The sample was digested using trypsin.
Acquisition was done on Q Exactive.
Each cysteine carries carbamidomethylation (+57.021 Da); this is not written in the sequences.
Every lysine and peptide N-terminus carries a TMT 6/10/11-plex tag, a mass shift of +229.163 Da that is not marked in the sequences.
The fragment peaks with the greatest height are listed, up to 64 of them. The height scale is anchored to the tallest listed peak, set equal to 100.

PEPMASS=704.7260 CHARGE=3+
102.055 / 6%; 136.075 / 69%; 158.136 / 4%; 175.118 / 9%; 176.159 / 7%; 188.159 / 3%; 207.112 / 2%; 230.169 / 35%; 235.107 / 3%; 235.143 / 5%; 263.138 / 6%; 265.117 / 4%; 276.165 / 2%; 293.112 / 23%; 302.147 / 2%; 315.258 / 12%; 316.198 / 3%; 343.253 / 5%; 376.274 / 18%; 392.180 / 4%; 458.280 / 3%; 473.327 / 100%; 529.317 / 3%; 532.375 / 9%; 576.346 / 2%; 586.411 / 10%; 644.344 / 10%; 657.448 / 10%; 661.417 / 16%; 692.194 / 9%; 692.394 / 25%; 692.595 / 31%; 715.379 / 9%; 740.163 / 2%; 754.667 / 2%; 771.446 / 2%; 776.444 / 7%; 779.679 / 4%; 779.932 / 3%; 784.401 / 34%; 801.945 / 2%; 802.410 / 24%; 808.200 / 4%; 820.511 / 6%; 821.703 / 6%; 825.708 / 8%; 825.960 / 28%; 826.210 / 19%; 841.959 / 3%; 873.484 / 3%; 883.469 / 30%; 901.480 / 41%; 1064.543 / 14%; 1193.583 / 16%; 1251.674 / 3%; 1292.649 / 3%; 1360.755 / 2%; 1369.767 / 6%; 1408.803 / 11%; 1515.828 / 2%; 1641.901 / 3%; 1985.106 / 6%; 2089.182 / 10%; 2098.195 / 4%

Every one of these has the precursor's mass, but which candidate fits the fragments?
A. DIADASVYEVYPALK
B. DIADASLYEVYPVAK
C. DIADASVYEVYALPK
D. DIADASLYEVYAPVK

DIADASVYEVYALPK, option C. In terms of matched b and y ions, the counts are 12 for A, 6 for B, 14 for C and 6 for D.

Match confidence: 0.98
Ions assigned: 376.27 -> y1+ | 473.33 -> y2+ | 586.41 -> y3+ | 657.45 -> y4+ | 820.51 -> y5+ | 458.28 -> b2+ | 529.32 -> b3+ | 644.34 -> b4+ | 715.38 -> b5+ | 802.41 -> b6+ | 901.48 -> b7+ | 1064.54 -> b8+ | 1193.58 -> b9+ | 1292.65 -> b10+ | 784.40 -> b6-H2O+ | 883.47 -> b7-H2O+ | 873.48 -> a7+ | 207.11 -> internal YA-CO | 235.11 -> internal YA | 235.14 -> internal VY-CO | 263.14 -> internal VY | 265.12 -> internal YE-CO | 293.11 -> internal YE | 392.18 -> internal VYE | 102.06 -> imm. E | 136.08 -> imm. Y | 230.17 -> whole tag